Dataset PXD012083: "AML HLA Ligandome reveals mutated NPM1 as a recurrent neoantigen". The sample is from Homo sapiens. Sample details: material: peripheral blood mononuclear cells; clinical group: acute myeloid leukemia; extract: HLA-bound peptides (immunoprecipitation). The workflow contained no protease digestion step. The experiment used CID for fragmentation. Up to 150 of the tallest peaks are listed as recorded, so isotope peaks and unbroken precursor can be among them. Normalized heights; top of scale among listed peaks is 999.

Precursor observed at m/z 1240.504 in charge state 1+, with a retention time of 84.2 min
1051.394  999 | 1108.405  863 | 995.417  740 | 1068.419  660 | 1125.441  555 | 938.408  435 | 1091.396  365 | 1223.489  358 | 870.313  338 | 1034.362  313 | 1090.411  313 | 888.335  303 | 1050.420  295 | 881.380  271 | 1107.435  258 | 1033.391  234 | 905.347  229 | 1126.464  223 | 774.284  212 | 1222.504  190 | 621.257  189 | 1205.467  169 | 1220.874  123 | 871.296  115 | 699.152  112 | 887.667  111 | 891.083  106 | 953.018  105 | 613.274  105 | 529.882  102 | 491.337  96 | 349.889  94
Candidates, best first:
1. NMGGPYGGGNYGP (0.99)
PTMs: none; Chemical formula: C53H73N15O18S; Theoretical neutral mass: 1239.4979 Da; Intensity explained: 71%; Cleavages seen: 8 of 12; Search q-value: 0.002; From protein: Heterogeneous nuclear ribonucleoproteins A2/B1 (HNRNPA2B1, P22626); Location: 326-338; Species: Homo sapiens; Observed mass: 1239.497 Da; Order taken from the database: P5-Y6, G7-N10
Annotation: 621.257: y7; 774.284: b9-NH3; 881.380: y9; 888.335: b10-NH3; 905.347: b10; 938.408: y10; 995.417: y11; 1050.420: b11-H2O; 1051.394: b11-NH3; 1068.419: b11; 1107.435: b12-H2O; 1108.405: b12-NH3; 1125.441: b12; 1126.464: y12; 1222.504: precursor-H2O; 1223.489: precursor-NH3